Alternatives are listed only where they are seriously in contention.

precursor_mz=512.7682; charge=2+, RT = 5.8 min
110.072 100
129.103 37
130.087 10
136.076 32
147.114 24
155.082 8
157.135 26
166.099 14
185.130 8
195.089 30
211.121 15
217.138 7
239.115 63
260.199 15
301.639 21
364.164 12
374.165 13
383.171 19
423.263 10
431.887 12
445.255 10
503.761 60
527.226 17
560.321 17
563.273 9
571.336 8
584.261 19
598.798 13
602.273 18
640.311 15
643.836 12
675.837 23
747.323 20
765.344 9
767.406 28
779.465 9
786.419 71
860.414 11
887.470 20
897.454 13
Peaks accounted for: 147.11: y1 +K, 260.20: y2 +I, 423.26: y3 +Y, 560.32: y4 +H, 786.42: y6 +PE, 887.47: y7 +T, 239.12: b2 +HT, 602.27: b5 +PEH, 301.64: b5++, 383.17: b6++ +Y, 129.10: y1-H2O, 130.09: y1-NH3, 584.26: b5-H2O, 747.32: b6-H2O, 374.17: b6-H2O++, 860.41: b7-H2O, 211.12: a2, 503.76: p-H2O++, 364.16: int PEH, 527.23: int PEHY, 640.31: int PEHYI, 110.07: immonium H, 136.08: immonium Y
Peptide call: HTPEHYIK (99%)
Molecular formula: C47H69N13O13
Bond coverage: 6 of 7
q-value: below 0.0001
Residues the ladder does not order: P3-E4

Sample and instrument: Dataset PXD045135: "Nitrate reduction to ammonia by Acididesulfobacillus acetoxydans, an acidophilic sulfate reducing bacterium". The sample was prepared from Acididesulfobacillus acetoxydans. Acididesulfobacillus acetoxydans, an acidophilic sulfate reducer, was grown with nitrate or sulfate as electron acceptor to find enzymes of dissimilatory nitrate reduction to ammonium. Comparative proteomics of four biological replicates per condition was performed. Sample details: strain: DSM 29876; material: cells; medium: anoxic basal medium with glycerol and yeast extract; time: mid-exponential phase; treatment: nitrate as electron acceptor (20 mM nitrate). The protease here was trypsin. Which instrument and fragmentation? Orbitrap Exploris 480 and HCD.